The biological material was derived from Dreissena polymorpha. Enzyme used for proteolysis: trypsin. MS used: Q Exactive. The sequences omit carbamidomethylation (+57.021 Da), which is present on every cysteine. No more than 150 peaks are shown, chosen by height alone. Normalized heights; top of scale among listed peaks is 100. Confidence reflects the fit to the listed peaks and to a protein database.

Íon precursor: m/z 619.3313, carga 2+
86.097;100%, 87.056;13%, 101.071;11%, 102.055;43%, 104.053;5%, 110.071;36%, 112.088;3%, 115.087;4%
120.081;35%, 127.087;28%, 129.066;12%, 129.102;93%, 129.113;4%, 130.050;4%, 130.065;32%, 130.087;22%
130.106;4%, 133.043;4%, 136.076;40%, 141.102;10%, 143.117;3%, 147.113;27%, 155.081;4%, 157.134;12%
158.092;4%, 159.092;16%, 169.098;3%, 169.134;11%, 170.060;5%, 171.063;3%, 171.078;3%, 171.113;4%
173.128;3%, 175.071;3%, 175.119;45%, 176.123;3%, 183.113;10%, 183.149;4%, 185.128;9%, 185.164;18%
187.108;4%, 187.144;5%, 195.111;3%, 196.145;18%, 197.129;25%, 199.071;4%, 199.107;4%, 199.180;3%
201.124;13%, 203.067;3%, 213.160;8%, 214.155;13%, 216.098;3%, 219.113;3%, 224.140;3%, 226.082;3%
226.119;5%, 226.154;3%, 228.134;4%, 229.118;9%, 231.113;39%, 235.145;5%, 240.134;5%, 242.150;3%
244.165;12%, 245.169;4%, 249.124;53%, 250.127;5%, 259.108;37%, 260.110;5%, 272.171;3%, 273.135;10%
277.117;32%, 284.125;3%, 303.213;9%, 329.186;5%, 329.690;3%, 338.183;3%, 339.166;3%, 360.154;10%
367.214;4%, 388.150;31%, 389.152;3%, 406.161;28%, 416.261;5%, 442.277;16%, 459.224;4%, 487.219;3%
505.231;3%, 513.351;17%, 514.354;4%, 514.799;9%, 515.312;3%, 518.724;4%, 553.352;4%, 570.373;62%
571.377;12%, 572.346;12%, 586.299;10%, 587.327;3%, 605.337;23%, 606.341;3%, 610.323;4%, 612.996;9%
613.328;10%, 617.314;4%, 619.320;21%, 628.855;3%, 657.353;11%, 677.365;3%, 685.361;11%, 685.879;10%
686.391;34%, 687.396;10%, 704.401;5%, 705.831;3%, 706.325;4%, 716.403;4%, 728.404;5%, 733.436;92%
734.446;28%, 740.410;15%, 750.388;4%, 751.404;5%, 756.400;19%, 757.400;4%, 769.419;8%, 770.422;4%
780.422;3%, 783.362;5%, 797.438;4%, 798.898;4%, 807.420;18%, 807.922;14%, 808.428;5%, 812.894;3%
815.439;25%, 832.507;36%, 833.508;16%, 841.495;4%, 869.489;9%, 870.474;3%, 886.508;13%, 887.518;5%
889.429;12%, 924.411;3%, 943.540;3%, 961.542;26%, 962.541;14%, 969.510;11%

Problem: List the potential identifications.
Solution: EFEVYGPIRK
Assignment confidence: almost certain, 99%
Other candidates: none found

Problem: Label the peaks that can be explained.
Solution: 86.097: imm(L/I) | 102.055: a1 | 112.088: imm(R-NH3) | 120.081: imm(F) | 127.087: internal GP-CO | 129.102: y1-H2O | 129.113: imm(R) | 130.087: y1-NH3 | 136.076: imm(Y) | 147.113: y1 | 155.081: internal GP | 201.124: internal EV-CO | 229.118: internal EV | 249.124: a2 | 250.127: a2 isotope | 259.108: b2-H2O | 260.110: b2-H2O isotope | 277.117: b2 | 303.213: y2 | 388.150: b3-H2O | 389.152: b3-H2O isotope | 406.161: b3 | 487.219: b4-H2O | 505.231: b4 | 513.351: y4 | 514.354: y4 isotope | 553.352: y5-NH3 | 570.373: y5 | 571.377: y5 isotope | 610.323: precursor-H2O++ | 716.403: y6-NH3 | 733.436: y6 | 734.446: y6 isotope | 832.507: y7 | 833.508: y7 isotope | 943.540: y8-H2O | 961.542: y8 | 962.541: y8 isotope

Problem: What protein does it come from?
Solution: U1 small nuclear ribonucleoprotein 70 kDa (DPMN_001490, A0A9D4MK54), residues 72 to 81.